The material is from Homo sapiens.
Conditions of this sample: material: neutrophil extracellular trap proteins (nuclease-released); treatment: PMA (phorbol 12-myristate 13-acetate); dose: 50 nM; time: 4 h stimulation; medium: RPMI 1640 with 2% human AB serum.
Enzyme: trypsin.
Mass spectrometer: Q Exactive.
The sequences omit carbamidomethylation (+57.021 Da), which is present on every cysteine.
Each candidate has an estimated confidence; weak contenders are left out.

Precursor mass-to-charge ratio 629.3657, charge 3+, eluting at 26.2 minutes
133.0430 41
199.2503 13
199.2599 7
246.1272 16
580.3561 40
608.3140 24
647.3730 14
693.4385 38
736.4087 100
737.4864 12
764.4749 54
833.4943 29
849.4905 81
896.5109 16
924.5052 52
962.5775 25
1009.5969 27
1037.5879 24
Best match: GRVGPLLACIIGTQFRK [90%]
Formula: C84H144N26O21S
Calculated mass: 1885.0720 Da
Mass error: +1.7 ppm
Share of listed intensity explained: 81%
Cleavages seen: 6 of 16
Protein match: Myeloperoxidase (MPO, P05164)
Protein positions: 655-671
Species: Homo sapiens
Observed mass: 1885.075 Da
Residues whose order the peaks leave open: G1-L6, G12-K17
Peak annotations:
* 736.4087 = y6+
* 849.4905 = y7+
* 962.5775 = y8+
* 580.3561 = b6+
* 693.4385 = b7+
* 764.4749 = b8+
* 924.5052 = b9+
* 1037.5879 = b10+
* 896.5109 = a9+
* 1009.5969 = a10+
* 133.0430 = C(cam) immonium